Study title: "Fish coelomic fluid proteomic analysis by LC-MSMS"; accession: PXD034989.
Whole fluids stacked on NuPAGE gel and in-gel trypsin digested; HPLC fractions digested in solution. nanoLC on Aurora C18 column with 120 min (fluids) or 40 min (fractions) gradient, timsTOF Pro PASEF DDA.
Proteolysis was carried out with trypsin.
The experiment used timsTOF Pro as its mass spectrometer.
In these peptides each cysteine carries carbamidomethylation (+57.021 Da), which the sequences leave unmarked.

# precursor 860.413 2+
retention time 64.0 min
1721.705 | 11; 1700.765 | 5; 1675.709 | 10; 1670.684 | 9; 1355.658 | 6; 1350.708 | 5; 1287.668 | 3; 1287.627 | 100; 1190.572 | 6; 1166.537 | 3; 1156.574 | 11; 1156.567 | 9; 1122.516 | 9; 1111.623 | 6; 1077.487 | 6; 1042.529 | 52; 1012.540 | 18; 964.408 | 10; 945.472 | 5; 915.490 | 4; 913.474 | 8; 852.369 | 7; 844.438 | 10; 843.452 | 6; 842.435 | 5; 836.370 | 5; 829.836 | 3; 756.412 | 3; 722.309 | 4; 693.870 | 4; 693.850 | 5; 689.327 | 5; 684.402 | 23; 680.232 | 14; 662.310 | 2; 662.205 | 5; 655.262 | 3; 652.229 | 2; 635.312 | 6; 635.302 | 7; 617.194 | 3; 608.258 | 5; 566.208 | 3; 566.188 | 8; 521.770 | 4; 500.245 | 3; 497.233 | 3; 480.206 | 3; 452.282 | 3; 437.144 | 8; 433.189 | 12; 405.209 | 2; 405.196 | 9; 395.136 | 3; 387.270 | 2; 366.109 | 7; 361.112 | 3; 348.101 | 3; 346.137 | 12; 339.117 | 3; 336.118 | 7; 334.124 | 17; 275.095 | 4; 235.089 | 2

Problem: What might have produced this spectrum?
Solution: MMAVPLLQNSECAQK
Reliability: 99%
Also possible: none

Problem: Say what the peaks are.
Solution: 235.089: a2+, 334.124: b3+, 405.196: a4+, 433.189: b4+, 452.282: internal PLLQ, 635.312: y11-H2O++, 693.850: y12++, 722.309: y6+, 756.412: b7+, 964.408: y8+, 1077.487: y9+, 1190.572: y10+, 1287.627: y11+
Probable second peptide in the scan: SYTQQVVAGTNYFIK (2+, m/z 859.94): 480.206: b4+, 608.258: b5+, 842.435: y7+, 913.474: y8+, 1012.540: y9+